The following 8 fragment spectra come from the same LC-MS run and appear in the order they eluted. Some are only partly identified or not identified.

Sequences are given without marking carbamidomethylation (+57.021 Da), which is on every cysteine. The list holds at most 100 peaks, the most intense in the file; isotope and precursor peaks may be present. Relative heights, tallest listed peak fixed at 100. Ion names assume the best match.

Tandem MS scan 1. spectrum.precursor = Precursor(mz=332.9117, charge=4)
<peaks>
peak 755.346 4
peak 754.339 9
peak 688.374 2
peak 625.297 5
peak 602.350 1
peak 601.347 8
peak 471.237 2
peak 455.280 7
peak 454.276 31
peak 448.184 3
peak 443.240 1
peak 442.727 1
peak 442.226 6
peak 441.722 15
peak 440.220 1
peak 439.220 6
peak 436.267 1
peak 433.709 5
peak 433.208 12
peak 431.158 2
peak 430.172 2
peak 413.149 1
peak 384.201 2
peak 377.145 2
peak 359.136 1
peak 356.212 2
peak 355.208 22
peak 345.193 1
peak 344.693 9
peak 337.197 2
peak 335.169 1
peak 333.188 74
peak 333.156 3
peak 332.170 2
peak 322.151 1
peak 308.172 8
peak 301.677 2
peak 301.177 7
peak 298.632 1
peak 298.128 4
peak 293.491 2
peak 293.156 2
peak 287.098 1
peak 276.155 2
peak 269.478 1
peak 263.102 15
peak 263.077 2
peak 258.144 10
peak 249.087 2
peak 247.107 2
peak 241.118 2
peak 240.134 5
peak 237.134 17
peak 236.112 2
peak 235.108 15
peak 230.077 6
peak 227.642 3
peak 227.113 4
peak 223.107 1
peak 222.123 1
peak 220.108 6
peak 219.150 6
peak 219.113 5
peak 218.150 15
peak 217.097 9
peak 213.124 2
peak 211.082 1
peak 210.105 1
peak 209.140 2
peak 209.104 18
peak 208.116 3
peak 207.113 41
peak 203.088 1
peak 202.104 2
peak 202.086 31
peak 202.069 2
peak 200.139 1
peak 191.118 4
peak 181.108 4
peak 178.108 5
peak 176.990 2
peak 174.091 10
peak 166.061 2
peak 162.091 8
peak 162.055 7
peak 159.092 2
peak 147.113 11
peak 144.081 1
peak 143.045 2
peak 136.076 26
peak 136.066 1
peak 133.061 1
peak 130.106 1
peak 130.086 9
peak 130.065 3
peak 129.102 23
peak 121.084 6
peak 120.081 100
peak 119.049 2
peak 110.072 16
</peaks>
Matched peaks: y1 +K at 147.11 | y2 +A at 218.15 | y3 +H at 355.21 | y3^2 at 178.11 | y4 +V at 454.28 | y4^2 at 227.64 | y5 +F at 601.35 | y5^2 at 301.18 | y6 +S at 688.37 | y6^2 at 344.69 | b2 +FD at 263.10 | b3 +N at 377.15 | y1-H2O at 129.10 | y1-NH3 at 130.09 | y2-H2O at 200.14 | y3-H2O at 337.20 | y4-H2O at 436.27 | b3-H2O at 359.14 | a2 at 235.11 | int(HA-CO) at 181.11 | int(HA) at 209.10 | int(VH-CO) at 209.14 | int(DN) at 230.08 | int(VH) at 237.13 | int(VHA) at 308.17 | int(FVH) at 384.20 | int(SFVH) at 471.24 | H immonium at 110.07 | F immonium at 120.08 | Y immonium at 136.08 | F immonium+i at 121.08 | y1-H2O+i at 130.11 | int(HA)+i at 210.11 | a2+i at 236.11 | y5^2+i at 301.68 | y6^2+i at 345.19 | y3+i at 356.21 | y4+i at 455.28 | y5+i at 602.35
Possible sequences:
- FDNTYSFVHAK	99%
Theoretical neutral mass: 1327.6197 Da

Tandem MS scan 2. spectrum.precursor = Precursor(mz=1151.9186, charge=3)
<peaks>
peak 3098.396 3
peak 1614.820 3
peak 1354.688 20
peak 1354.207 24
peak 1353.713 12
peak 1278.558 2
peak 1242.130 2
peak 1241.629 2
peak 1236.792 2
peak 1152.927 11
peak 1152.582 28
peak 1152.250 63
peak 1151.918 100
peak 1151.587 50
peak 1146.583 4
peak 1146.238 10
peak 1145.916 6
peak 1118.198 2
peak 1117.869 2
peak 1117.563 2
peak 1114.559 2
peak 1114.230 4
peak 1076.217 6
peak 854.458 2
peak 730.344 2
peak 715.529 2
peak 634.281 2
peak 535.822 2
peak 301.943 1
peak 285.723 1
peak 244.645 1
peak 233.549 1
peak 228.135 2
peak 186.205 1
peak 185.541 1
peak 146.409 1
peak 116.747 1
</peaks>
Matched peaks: y22^2 at 1353.71 | b2 +IN at 228.14 | b6 at 634.28 | b7-NH3 at 730.34 | prec-NH3^3 at 1145.92 | prec^3 at 1151.59 | prec^3+i at 1151.92 | prec^3+2i at 1152.25 | prec^3+3i at 1152.58 | y22^2+i at 1354.21
Possible sequences:
- INYGGEIPKSMYVRDQVKTQYEHSVQINR with an M+1 precursor	35%
- INYGGEIPKSMYVRDQVKTQYEHSVQ(deam)INR	10%
- INYGGEIPKSMYVRDQVKTQYEHSVQIN(deam)R	10%

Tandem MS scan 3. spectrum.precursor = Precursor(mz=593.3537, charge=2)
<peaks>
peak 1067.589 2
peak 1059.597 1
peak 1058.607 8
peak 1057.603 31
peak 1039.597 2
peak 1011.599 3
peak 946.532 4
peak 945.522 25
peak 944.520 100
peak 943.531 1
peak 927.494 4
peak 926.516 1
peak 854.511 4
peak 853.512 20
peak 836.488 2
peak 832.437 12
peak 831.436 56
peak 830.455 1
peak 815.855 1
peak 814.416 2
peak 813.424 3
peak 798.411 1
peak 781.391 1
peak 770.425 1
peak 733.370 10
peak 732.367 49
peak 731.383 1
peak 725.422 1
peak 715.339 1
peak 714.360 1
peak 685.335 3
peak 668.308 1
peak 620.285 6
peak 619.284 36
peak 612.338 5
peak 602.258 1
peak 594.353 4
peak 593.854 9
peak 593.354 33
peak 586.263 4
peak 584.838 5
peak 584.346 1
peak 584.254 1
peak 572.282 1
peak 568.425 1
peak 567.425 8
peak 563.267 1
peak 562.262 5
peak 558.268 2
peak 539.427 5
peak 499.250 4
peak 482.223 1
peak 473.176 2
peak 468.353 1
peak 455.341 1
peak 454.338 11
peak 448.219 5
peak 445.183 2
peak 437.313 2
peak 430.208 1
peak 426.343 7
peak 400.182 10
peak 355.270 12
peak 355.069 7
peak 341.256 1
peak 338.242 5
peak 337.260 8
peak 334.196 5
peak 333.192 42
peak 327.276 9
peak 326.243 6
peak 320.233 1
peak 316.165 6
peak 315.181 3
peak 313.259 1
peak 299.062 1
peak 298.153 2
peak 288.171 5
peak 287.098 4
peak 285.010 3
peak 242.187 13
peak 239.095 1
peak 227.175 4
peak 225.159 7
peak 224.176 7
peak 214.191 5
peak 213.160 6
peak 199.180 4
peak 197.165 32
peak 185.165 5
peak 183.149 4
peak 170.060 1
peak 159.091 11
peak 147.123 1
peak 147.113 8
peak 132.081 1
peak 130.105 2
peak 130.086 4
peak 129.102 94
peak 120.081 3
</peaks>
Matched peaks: y1 +K at 147.11 | y2 +W at 333.19 | y3 +N(deam) at 448.22 | y4 +N at 562.26 | y5 +G at 619.28 | y6 +L at 732.37 | y7 +V at 831.44 | y8 +I at 944.52 | y9 +I at 1057.60 | b2 +KI at 242.19 | b3 +I at 355.27 | b4 +V at 454.34 | b5 +L at 567.43 | b8 +GNN(deam) at 853.51 | b9 +W at 1039.60 | y1-H2O at 129.10 | y1-NH3 at 130.09 | y2-H2O at 315.18 | y2-NH3 at 316.17 | y3-H2O at 430.21 | y5-NH3 at 602.26 | y6-NH3 at 715.34 | y7-NH3 at 814.42 | y8-NH3 at 927.49 | b2-H2O at 224.18 | b2-NH3 at 225.16 | b3-H2O at 337.26 | b3-NH3 at 338.24 | b4-NH3 at 437.31 | b8-NH3 at 836.49 | a2 at 214.19 | a3 at 327.28 | a4 at 426.34 | a5 at 539.43 | a9 at 1011.60 | prec-H2O^2 at 584.35 | prec-NH3^2 at 584.84 | prec^2 at 593.35 | int(IV-CO) at 185.17 | int(II-CO) at 199.18 | int(IV) at 213.16 | int(II) at 227.18 | int(GNN(deam)) at 287.10 | int(IIV) at 326.24 | int(LGNN(deam)) at 400.18 | int(GNN(deam)W) at 473.18 | W immonium at 159.09 | y1-H2O+i at 130.11 | y2+i at 334.20 | b4+i at 455.34 | y4+i at 563.27 | b5+i at 568.43 | prec^2+i at 593.85 | prec^2+2i at 594.35 | y5+i at 620.29 | y6+i at 733.37 | y7+i at 832.44 | b8+i at 854.51 | y8+i at 945.52 | y8+2i at 946.53 | y9+i at 1058.61
Possible sequences:
- KIIVLGNN(deam)WK	99%
Theoretical neutral mass: 1184.6917 Da

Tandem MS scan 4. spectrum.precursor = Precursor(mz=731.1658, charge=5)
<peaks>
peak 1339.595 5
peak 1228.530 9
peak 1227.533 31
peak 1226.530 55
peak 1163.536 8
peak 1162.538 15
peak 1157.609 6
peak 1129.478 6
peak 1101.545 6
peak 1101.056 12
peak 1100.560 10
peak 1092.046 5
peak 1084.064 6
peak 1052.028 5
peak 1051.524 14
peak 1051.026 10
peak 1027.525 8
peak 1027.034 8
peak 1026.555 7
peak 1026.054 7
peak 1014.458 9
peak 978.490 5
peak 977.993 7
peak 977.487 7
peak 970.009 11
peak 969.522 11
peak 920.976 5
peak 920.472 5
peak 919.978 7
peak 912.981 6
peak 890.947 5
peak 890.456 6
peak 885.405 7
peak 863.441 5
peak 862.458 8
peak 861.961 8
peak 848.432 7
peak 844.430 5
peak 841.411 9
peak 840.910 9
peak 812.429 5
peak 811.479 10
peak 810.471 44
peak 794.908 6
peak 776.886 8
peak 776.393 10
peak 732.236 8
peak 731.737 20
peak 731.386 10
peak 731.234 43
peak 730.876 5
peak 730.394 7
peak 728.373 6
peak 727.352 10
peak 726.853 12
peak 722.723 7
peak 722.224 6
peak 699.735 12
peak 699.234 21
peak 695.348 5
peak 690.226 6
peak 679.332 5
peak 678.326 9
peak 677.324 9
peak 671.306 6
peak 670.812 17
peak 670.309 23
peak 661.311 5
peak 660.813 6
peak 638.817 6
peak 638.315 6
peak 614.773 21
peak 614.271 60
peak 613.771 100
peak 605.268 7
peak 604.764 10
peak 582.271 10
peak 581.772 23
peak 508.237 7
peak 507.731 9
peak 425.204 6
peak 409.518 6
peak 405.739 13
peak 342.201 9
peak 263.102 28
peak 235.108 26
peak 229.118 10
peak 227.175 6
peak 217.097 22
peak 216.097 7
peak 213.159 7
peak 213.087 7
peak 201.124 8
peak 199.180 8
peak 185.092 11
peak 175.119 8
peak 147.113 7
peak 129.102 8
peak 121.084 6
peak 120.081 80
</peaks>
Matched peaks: y1 +K at 147.11 | y3 +YD at 425.20 | y7 at 885.41 | y8 +E at 1014.46 | y8^2 at 507.73 | y9 +D at 1129.48 | y10 +P at 1226.53 | y10^2 at 613.77 | y10^3 at 409.52 | y11 +L at 1339.60 | y11^2 at 670.31 | y12^2 +L at 726.85 | y13^2 +V at 776.39 | y14^2 +E at 840.91 | y15^2 +V at 890.46 | b2 +FD at 263.10 | b18^2 at 1051.03 | b19^2 +V at 1100.56 | y1-H2O at 129.10 | y10-CH4SO at 1162.54 | y10-CH4SO^2 at 581.77 | y10-H2O^2 at 604.76 | y11-CH4SO^2 at 638.32 | b17-H2O^2 at 977.49 | b19-NH3^2 at 1092.05 | a2 at 235.11 | int(PD-CO) at 185.09 | int(LL-CO) at 199.18 | int(TV) at 201.12 | int(PD) at 213.09 | int(VL) at 213.16 | int(NT) at 216.10 | int(LL) at 227.18 | int(VE) at 229.12 | int(EVL) at 342.20 | F immonium at 120.08 | F immonium+i at 121.08 | y8^2+i at 508.24 | y10-CH4SO^2+i at 582.27 | y10-H2O^2+i at 605.27 | y10^2+i at 614.27 | y10^2+2i at 614.77 | y11-CH4SO^2+i at 638.82 | y11^2+i at 670.81 | y12^2+i at 727.35 | y14^2+i at 841.41 | b17-H2O^2+i at 977.99 | b17-H2O^2+2i at 978.49 | b18^2+i at 1051.52 | b18^2+2i at 1052.03 | b19^2+i at 1101.06 | y10-CH4SO+i at 1163.54 | y10+i at 1227.53 | y10+2i at 1228.53
Possible sequences:
- FDNTYSFVHAKKVSFTVEVLLPDEGM(ox)QKYDK	99%
Theoretical neutral mass: 3650.7967 Da

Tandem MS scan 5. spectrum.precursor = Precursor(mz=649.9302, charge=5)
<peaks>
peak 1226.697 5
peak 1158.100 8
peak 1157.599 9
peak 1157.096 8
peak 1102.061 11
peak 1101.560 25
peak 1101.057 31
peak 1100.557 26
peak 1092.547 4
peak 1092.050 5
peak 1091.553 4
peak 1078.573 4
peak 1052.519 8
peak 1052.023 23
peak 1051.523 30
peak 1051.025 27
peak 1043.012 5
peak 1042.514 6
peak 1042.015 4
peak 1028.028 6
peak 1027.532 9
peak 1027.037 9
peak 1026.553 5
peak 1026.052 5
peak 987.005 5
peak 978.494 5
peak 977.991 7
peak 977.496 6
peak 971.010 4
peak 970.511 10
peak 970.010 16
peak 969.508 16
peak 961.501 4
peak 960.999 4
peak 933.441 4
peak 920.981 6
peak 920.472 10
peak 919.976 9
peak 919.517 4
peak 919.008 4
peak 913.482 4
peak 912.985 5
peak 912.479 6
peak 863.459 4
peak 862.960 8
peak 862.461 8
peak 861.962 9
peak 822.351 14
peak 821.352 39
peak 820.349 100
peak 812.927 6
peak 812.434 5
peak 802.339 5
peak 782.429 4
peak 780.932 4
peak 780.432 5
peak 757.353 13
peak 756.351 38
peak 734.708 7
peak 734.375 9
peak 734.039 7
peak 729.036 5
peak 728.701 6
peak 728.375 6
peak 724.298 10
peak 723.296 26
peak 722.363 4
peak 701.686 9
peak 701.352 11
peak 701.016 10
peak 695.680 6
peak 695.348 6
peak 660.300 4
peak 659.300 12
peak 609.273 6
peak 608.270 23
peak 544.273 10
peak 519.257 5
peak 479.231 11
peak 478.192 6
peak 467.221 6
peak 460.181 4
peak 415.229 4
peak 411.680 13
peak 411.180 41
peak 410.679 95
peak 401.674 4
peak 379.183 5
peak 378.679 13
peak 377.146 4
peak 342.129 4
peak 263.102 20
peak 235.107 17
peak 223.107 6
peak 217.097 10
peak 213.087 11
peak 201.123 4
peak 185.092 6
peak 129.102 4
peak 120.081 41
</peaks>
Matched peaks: y4 at 479.23 | y5 +E at 608.27 | y6 +D at 723.30 | y7 +P at 820.35 | y7^2 at 410.68 | y8 +L at 933.44 | y8^2 at 467.22 | b2 +FD at 263.10 | b3 +N at 377.15 | b4 +T at 478.19 | b18^2 at 1051.03 | b18^3 at 701.02 | b19^2 +V at 1100.56 | b19^3 at 734.04 | b20^2 +L at 1157.10 | y1-H2O at 129.10 | y4-CH4SO at 415.23 | y5-CH4SO at 544.27 | y6-CH4SO at 659.30 | y7-CH4SO at 756.35 | y7-H2O at 802.34 | y7-CH4SO^2 at 378.68 | y7-H2O^2 at 401.67 | b4-H2O at 460.18 | b17-H2O^2 at 977.50 | b18-H2O^2 at 1042.02 | b18-NH3^2 at 1042.51 | b19-H2O^2 at 1091.55 | a2 at 235.11 | int(PD-CO) at 185.09 | int(TV) at 201.12 | int(PD) at 213.09 | int(PDE) at 342.13 | F immonium at 120.08 | y7-CH4SO^2+i at 379.18 | y7^2+i at 411.18 | y7^2+2i at 411.68 | y5+i at 609.27 | y6-CH4SO+i at 660.30 | b18^3+i at 701.35 | b18^3+2i at 701.69 | y6+i at 724.30 | b19^3+i at 734.38 | b19^3+2i at 734.71 | y7-CH4SO+i at 757.35 | y7+i at 821.35 | y7+2i at 822.35 | b17-H2O^2+i at 977.99 | b17-H2O^2+2i at 978.49 | b18-NH3^2+i at 1043.01 | b18^2+i at 1051.52 | b18^2+2i at 1052.02 | b18^2+3i at 1052.52 | b19-H2O^2+i at 1092.05 | b19-H2O^2+2i at 1092.55 | b19^2+i at 1101.06 | b19^2+2i at 1101.56 | b19^2+3i at 1102.06 | b20^2+i at 1157.60 | b20^2+2i at 1158.10
Possible sequences:
- FDNTYSFVHAKKVSFTVEVLLPDEGM(ox)QK	99%
Theoretical neutral mass: 3244.6115 Da

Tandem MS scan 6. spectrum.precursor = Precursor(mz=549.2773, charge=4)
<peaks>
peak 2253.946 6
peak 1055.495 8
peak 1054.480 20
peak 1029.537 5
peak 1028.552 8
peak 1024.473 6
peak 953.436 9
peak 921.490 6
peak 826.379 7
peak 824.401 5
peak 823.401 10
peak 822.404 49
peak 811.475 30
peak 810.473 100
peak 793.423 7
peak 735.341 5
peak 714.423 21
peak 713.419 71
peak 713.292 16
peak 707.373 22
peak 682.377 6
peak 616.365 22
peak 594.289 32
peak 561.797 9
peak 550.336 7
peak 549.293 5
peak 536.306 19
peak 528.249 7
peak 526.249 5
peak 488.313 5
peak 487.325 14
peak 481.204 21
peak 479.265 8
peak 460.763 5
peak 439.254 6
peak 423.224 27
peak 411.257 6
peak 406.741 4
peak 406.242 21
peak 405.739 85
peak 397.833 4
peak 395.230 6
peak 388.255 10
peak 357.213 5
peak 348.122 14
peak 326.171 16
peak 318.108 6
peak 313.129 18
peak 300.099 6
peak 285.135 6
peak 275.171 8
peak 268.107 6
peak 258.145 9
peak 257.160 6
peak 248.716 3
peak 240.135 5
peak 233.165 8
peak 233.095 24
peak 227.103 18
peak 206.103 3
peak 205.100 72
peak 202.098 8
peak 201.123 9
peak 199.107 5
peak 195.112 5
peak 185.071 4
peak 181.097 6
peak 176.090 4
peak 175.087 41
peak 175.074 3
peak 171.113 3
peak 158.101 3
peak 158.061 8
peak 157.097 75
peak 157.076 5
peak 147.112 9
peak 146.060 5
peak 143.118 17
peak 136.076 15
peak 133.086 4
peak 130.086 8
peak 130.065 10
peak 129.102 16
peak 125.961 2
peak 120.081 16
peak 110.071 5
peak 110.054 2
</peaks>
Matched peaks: y1 +K at 147.11 | y2 +Q at 275.17 | y3 +I at 388.26 | y4 +V at 487.33 | y5 +E at 616.37 | y6 +P at 713.42 | y6^2 at 357.21 | y7 +P at 810.47 | y7^2 at 405.74 | b2 +TM at 233.10 | b3 +D at 348.12 | b6 +IDH at 713.29 | b7 +I at 826.38 | b9 +LD at 1054.48 | y1-H2O at 129.10 | y1-NH3 at 130.09 | y2-H2O at 257.16 | y2-NH3 at 258.15 | y8-H2O^2 at 460.76 | y9-H2O^2 at 561.80 | a2 at 205.10 | int(PP) at 195.11 | int(PE-CO) at 199.11 | int(PE) at 227.10 | int(DW(ox)) at 318.11 | int(PEV) at 326.17 | int(PPEV) at 423.22 | int(PEVI) at 439.25 | int(DIDH) at 481.20 | int(PPEVI) at 536.31 | H immonium at 110.07 | a2+i at 206.10 | y7^2+i at 406.24 | y7^2+2i at 406.74 | y6+i at 714.42 | y7+i at 811.48
Possible sequences:
- TMDIDHILDW(ox)QPPEVIQK	99%
Theoretical neutral mass: 2193.0776 Da

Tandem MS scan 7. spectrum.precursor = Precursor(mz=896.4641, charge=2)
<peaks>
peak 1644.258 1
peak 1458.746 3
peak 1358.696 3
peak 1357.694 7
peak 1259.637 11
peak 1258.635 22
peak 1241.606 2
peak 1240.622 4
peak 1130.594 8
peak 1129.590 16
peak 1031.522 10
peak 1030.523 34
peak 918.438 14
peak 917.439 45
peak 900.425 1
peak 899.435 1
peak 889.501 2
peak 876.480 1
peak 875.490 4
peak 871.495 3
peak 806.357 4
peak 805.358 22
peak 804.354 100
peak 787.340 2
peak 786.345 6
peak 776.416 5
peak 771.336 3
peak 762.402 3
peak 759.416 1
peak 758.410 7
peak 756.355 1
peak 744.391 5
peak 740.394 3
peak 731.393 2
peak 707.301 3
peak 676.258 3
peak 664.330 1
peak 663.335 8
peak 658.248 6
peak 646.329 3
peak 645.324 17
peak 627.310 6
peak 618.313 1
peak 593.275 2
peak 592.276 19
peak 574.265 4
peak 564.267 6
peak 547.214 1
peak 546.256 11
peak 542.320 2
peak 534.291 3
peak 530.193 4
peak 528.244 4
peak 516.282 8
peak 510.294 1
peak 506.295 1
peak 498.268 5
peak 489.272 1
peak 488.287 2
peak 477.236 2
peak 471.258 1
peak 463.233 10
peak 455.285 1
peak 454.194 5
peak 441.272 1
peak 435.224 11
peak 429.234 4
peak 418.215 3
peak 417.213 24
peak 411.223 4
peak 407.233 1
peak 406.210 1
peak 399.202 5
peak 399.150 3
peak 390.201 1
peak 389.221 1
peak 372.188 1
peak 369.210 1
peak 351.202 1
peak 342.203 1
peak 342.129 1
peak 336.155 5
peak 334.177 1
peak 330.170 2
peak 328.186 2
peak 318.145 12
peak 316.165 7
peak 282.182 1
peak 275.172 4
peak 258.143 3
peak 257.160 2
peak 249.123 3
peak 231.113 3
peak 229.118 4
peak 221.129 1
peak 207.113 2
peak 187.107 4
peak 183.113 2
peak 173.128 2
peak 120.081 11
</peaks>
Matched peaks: y2 +QK at 275.17 | y3 +M at 406.21 | y4 +G at 463.23 | y5 +E at 592.28 | y6 +D at 707.30 | y7 +P at 804.35 | y8 +L at 917.44 | y9 +L at 1030.52 | y10 +V at 1129.59 | y11 +E at 1258.64 | y12 +V at 1357.69 | y13 +T at 1458.75 | b2 +VS at 187.11 | b3 +F at 334.18 | b4 +T at 435.22 | b5 +V at 534.29 | b6 +E at 663.34 | b7 +V at 762.40 | b8 +L at 875.49 | y2-H2O at 257.16 | y2-NH3 at 258.14 | y5-H2O at 574.27 | y7-H2O at 786.35 | y8-H2O at 899.44 | y11-H2O at 1240.62 | y11-NH3 at 1241.61 | b3-H2O at 316.17 | b4-H2O at 417.21 | b5-H2O at 516.28 | b6-H2O at 645.32 | b7-H2O at 744.39 | a5 at 506.30 | int(FT-CO) at 221.13 | int(VE) at 229.12 | int(FT-H2O) at 231.11 | int(FT) at 249.12 | int(SFT-H2O) at 318.15 | int(VEV) at 328.19 | int(SFT) at 336.16 | int(PDE) at 342.13 | int(EVL) at 342.20 | int(PDEG) at 399.15 | int(TVEV) at 429.23 | int(VEVL) at 441.27 | int(EVLL) at 455.29 | int(FTVE) at 477.24 | int(PDEGM) at 530.19 | int(PDEGMQ) at 658.25 | F immonium at 120.08 | b4-H2O+i at 418.22 | y5+i at 593.28 | b6-H2O+i at 646.33 | y7+i at 805.36 | y7+2i at 806.36 | y8+i at 918.44 | y9+i at 1031.52 | y10+i at 1130.59 | y11+i at 1259.64 | y12+i at 1358.70
Possible sequences:
- VSFTVEVLLPDEGMQK	99%
Theoretical neutral mass: 1790.9124 Da

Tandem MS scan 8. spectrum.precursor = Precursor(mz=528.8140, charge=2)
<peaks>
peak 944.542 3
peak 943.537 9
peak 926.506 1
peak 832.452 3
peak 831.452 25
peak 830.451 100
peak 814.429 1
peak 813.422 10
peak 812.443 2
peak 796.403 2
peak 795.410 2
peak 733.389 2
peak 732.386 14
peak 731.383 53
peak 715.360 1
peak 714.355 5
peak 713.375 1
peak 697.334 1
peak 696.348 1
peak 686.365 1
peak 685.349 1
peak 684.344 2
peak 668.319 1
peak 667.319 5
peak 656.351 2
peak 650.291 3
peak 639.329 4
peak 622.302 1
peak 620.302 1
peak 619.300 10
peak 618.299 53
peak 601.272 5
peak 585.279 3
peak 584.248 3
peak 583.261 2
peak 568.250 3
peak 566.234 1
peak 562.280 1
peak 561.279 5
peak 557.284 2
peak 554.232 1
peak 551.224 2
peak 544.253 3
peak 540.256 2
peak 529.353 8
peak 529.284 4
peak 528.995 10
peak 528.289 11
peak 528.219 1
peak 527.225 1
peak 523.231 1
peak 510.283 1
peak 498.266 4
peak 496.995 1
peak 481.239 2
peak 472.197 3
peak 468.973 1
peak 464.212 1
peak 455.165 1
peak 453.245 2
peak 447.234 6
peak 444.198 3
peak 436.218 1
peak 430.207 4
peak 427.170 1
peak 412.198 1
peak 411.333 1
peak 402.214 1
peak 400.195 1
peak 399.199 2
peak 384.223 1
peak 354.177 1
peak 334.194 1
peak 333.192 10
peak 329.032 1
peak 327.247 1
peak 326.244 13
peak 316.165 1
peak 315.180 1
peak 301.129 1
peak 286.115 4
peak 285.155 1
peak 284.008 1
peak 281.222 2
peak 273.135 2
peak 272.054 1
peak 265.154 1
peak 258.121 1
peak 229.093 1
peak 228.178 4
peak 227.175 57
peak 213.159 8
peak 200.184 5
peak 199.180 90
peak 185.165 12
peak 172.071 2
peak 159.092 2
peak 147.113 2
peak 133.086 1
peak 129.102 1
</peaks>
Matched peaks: y1 +K at 147.11 | y2 +W at 333.19 | y3 +N at 447.23 | y4 +N at 561.28 | y5 +G at 618.30 | y6 +L at 731.38 | y7 +V at 830.45 | y8 +I at 943.54 | b2 +II at 227.18 | b3 +V at 326.24 | y1-H2O at 129.10 | y2-H2O at 315.18 | y2-NH3 at 316.17 | y3-NH3 at 430.21 | y4-NH3 at 544.25 | y5-NH3 at 601.27 | y6-NH3 at 714.36 | y7-NH3 at 813.42 | y8-NH3 at 926.51 | a2 at 199.18 | int(GN) at 172.07 | int(IV-CO) at 185.17 | int(IV) at 213.16 | int(NN) at 229.09 | int(NW-CO) at 273.14 | int(LGN) at 285.16 | int(GNN) at 286.12 | int(NW) at 301.13 | int(VLGN) at 384.22 | int(LGNN) at 399.20 | int(GNNW) at 472.20 | W immonium at 159.09 | a2+i at 200.18 | b2+i at 228.18 | b3+i at 327.25 | y2+i at 334.19 | y4+i at 562.28 | y5+i at 619.30 | y5+2i at 620.30 | y6-NH3+i at 715.36 | y6+i at 732.39 | y6+2i at 733.39 | y7-NH3+i at 814.43 | y7+i at 831.45 | y7+2i at 832.45 | y8+i at 944.54
Possible sequences:
- IIVLGNNWK	99%
Theoretical neutral mass: 1055.6128 Da

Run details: The origin of the sample is Homo sapiens. Enzyme: trypsin. The data were collected using HCD fragmentation.